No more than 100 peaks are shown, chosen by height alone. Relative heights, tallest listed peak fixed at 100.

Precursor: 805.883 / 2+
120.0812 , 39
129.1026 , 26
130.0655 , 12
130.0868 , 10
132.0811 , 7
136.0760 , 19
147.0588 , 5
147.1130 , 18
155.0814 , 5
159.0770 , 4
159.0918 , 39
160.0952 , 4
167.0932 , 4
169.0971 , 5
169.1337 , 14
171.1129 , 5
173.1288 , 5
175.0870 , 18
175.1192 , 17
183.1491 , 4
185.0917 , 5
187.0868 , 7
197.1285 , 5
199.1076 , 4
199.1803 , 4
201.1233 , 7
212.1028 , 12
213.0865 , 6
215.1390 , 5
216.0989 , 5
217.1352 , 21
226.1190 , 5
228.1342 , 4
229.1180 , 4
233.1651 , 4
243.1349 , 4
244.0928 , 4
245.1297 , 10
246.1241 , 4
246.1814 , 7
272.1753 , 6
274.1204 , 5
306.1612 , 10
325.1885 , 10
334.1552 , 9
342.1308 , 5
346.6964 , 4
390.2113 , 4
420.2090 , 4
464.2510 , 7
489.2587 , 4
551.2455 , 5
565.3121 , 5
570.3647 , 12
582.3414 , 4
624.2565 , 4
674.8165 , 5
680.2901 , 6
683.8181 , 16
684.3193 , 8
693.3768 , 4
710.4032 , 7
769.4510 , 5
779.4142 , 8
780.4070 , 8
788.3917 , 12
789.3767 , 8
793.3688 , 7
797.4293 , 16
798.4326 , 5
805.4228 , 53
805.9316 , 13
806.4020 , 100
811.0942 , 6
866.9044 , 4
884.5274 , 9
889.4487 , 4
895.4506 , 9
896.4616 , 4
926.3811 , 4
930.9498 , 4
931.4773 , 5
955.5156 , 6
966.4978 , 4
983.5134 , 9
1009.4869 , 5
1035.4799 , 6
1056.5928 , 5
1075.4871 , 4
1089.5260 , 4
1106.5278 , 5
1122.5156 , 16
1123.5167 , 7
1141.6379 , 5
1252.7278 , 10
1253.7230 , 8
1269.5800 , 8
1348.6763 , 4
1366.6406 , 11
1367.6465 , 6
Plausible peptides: {"LMPFSNQLEMGSEK": "confident, 99%"}
Modified residues: none
Chemical formula: C69H111N17O23S2
Bond coverage: 9 of 13
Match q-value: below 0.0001
Taxon: Homo sapiens
Fragment assignments:
immonium F	120.0812
y1-H2O	129.1026
y1-NH3	130.0868
y1	147.1130
a2	217.1352
b2	245.1297
y4	420.2090
b4	489.2587
y5	551.2455
y12-H2O 2+	674.8165
y6	680.2901
y12 2+	683.8181
y12 2+ 13C	684.3193
y7	793.3688
b8	931.4773
y9	1035.4799
y10	1122.5156
y10 13C	1123.5167
y11	1269.5800
y12	1366.6406
y12 13C	1367.6465

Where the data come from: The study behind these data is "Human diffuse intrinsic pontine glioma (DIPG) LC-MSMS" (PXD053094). The sample originates from Homo sapiens. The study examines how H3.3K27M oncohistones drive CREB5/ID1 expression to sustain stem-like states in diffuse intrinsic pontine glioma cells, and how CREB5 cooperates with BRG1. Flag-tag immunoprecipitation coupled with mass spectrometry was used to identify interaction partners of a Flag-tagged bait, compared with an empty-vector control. Recorded for this sample: material: anti-Flag immunoprecipitate from whole-cell lysate; extract: Flag affinity pull-down, SDS-PAGE gel bands. Enzyme used for proteolysis: trypsin. The spectra come from Q Exactive HF, and fragmentation was by HCD.